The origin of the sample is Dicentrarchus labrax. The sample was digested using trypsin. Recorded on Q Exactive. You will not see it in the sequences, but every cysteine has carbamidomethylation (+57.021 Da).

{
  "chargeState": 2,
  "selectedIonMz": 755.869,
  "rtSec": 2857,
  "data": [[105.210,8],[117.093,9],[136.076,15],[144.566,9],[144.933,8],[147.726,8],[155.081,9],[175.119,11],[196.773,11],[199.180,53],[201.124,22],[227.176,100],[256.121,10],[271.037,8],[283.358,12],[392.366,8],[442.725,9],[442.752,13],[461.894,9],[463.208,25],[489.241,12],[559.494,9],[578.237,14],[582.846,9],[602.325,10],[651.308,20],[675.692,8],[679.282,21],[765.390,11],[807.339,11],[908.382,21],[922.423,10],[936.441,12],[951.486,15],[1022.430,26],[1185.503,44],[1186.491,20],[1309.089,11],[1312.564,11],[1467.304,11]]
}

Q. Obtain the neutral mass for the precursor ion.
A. Evaluating 2 × (m/z − 1.00728) gives 1509.723 Da.

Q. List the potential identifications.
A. LLVYNTQTDQCR (confidence 0.99)

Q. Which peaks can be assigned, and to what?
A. 136.076 is Y immonium | 175.119 is y1+ | 199.180 is a2+ | 227.176 is b2+ | 463.208 is y3+ | 578.237 is y4+ | 679.282 is y5+ | 807.339 is y6+ | 908.382 is y7+ | 1022.430 is y8+ | 1185.503 is y9+

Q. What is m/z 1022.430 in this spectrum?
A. m/z 1022.430 is identified as y8+, representing the last 8 residues (NTQTDQCR), charge 1+.